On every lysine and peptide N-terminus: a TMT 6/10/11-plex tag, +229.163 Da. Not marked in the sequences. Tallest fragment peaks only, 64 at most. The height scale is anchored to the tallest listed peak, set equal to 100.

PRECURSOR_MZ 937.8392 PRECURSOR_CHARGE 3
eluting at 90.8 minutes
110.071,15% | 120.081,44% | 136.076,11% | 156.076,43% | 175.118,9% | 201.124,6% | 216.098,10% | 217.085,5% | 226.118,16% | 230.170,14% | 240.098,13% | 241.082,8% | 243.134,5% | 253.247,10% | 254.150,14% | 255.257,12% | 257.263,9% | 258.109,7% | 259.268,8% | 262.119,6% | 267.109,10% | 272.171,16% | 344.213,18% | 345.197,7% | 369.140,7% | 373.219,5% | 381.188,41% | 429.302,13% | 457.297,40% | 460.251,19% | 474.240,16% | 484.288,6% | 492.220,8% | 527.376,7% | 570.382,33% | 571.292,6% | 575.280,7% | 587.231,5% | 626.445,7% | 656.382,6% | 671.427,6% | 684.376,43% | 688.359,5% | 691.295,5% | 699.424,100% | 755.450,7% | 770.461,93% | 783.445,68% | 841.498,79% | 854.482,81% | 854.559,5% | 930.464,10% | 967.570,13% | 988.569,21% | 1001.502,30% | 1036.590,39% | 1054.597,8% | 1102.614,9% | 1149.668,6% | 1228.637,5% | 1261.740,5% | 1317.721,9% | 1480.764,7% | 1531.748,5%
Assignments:
- y1+ +R, 175.118
- y2+ +P, 272.171
- y3+ +T, 373.219
- y4+ +S, 460.251
- y5+ +D, 575.280
- y6+ +L, 688.359
- y8+ +NQ, 930.464
- y9+ +A, 1001.502
- y11+ +NI, 1228.637
- b1+ +D, 345.197
- b2+ +E, 474.240
- b3+ +P, 571.292
- b4+ +L, 684.376
- b5+ +V, 783.445
- b6+ +A, 854.482
- b7+ +I, 967.570
- b8+ +S, 1054.597
- b8-H2O+, 1036.590
- b9-H2O+, 1149.668
- a4+, 656.382
- a5+, 755.450
- intact tag, 230.170
Sequence: DEPLVAISLLDTSNIANQLDSTPR
Confidence in the match: very high
PTMs: only the fixed ones | Molecular formula: C118[13C]4H204N31[15N]O43 | Precursor mass error: +3.3 ppm | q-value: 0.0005 | Neutral mass: 2810.496 Da | Order not fixed by the main ion series: L9-S13, N14-I15, N17-Q18

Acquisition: This sample is of Lathyrus oleraceus subsp. oleraceus origin. Recorded for this sample: material: seed protein isolate. Digestion protease: trypsin. Analysis was carried out on Q Exactive.